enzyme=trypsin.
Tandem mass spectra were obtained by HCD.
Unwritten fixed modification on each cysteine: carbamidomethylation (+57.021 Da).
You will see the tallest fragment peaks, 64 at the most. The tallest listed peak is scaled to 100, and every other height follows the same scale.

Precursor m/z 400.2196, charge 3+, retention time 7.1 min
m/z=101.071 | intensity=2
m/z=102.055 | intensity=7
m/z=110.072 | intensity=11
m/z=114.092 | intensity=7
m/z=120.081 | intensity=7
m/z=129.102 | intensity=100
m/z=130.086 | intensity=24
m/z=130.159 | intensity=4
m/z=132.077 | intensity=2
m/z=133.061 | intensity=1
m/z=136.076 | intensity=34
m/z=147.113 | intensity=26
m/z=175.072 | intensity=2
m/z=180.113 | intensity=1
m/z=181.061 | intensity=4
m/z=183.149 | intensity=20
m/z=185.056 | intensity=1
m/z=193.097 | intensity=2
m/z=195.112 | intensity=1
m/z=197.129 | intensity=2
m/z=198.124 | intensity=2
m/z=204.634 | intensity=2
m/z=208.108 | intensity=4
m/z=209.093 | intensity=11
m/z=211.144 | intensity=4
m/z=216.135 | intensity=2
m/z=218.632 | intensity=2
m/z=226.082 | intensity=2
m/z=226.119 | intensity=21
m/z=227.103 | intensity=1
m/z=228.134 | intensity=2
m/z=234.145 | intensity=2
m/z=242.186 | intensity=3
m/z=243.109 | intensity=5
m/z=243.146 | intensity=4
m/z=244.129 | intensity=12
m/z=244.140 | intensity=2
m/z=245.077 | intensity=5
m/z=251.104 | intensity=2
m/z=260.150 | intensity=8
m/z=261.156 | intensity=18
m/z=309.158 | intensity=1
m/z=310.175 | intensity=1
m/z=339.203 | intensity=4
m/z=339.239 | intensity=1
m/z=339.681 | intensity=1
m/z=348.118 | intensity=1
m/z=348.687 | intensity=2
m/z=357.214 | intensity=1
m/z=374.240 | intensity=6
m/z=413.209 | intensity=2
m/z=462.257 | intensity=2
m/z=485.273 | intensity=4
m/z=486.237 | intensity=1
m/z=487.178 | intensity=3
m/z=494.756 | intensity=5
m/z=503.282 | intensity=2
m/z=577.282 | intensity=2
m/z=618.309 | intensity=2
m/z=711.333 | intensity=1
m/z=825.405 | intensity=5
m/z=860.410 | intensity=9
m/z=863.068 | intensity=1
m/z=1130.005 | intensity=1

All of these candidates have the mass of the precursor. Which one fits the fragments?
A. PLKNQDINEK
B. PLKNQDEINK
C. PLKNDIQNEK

B (PLKNQDEINK). A count of matched b and y ions gives 9 for A, 12 for B and 6 for C.

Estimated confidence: 0.99
Explained peaks: 101.071: Imm-Q, 102.055: Imm-E, 129.102: y1-H2O, 130.086: y1-NH3, 147.113: y1, 183.149: a2, 211.144: b2, 218.632: b4-NH3(2+), 243.146: y2-H2O, 244.129: y2-NH3, 261.156: y2, 339.239: b3, 339.681: b6-H2O(2+), 348.687: b6(2+), 357.214: y3-NH3, 374.240: y3, 413.209: b7(2+), 485.273: y4-H2O, 487.178: int NQDE, 494.756: y8(2+), 503.282: y4, 618.309: y5, 825.405: b7, 860.410: y7